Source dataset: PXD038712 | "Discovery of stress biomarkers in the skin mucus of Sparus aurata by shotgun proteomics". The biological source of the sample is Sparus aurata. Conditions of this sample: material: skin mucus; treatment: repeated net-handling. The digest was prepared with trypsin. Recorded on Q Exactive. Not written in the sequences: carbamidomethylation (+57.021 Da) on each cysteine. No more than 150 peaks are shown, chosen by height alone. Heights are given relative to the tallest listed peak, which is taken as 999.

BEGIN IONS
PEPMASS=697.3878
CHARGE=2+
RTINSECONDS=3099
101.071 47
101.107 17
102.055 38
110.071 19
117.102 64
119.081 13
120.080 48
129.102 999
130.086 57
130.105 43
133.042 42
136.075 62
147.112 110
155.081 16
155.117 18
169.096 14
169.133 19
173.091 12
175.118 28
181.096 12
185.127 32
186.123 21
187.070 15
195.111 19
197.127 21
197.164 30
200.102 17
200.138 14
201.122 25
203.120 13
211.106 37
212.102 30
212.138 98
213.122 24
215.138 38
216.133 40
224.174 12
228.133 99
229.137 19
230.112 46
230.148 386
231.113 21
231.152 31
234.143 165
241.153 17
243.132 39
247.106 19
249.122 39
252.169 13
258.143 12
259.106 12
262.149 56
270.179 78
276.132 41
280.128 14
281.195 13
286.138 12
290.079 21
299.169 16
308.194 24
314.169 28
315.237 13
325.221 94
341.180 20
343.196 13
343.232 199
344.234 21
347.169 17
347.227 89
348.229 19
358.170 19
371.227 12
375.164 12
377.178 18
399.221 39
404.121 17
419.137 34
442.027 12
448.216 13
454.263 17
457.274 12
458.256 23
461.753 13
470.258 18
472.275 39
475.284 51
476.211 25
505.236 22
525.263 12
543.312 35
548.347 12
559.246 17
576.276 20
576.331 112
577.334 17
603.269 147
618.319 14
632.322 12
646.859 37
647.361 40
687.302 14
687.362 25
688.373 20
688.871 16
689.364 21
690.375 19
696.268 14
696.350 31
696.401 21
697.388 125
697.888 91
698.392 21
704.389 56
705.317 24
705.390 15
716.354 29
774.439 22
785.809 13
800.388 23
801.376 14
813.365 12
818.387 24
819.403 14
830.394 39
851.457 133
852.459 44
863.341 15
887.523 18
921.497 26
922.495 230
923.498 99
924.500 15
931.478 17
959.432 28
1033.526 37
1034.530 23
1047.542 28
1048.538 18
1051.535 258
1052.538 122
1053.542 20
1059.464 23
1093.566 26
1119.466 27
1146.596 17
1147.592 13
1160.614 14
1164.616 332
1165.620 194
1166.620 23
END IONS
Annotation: 147.11 y1 | 234.14 y2 | 347.23 y3 | 475.28 y4 | 576.33 y5 | 704.39 y6 | 851.46 y7 | 922.50 y8 | 461.75 y8^2 | 1051.54 y9 | 1164.62 y10 | 646.86 y11^2 | 230.15 b2 | 343.23 b3 | 472.28 b4 | 543.31 b5 | 1047.54 b9 | 1160.61 b10 | 129.10 y1-H2O | 130.09 y1-NH3 | 216.13 y2-H2O | 457.27 y4-H2O | 458.26 y4-NH3 | 687.36 y6-NH3 | 1033.53 y9-H2O | 212.14 b2-H2O | 213.12 b2-NH3 | 325.22 b3-H2O | 454.26 b4-H2O | 315.24 a3 | 697.39 precursor^2 | 201.12 int. IS | 212.10 int. QT-H2O | 215.14 int. IE-CO | 230.11 int. QT | 243.13 int. IE | 276.13 int. FQ | 314.17 int. IEA | 343.20 int. TQI | 347.17 int. AFQ | 358.17 int. QTQ | 371.23 int. KIE | 448.22 int. AFQT | 476.21 int. EAFQ | 505.24 int. FQTQ | 101.07 immonium Q | 101.11 immonium K | 102.06 immonium E | 120.08 immonium F | 130.11 y1-H2O isotope | 231.15 b2 isotope | 344.23 b3 isotope | 348.23 y3 isotope | 577.33 y5 isotope | 647.36 y11^2 isotope | 697.89 precursor^2 isotope | 698.39 precursor^2 2nd isotope | 705.39 y6 isotope | 852.46 y7 isotope | 923.50 y8 isotope | 924.50 y8 2nd isotope | 1034.53 y9-H2O isotope | 1048.54 b9 isotope | 1052.54 y9 isotope | 1053.54 y9 2nd isotope | 1165.62 y10 isotope | 1166.62 y10 2nd isotope
ID: TKIEAFQTQISK
Probability: 0.99
Error: -0.2 ppm; Intensity explained: 72%; Protein match: Proteasome activator complex subunit 1 (PSME1, A0A671VJV3); Protein positions: 190-201; Species: Sparus aurata; Residues the ladder does not order: none
Probable second peptide in the scan: EFCENLPEDSR, 2+, precursor 698.29. Ions: 175.12 y1 | 262.15 y2 | 377.18 y3 | 603.27 y5 | 716.35 y6 | 830.39 y7 | 959.43 y8 | 1119.47 y9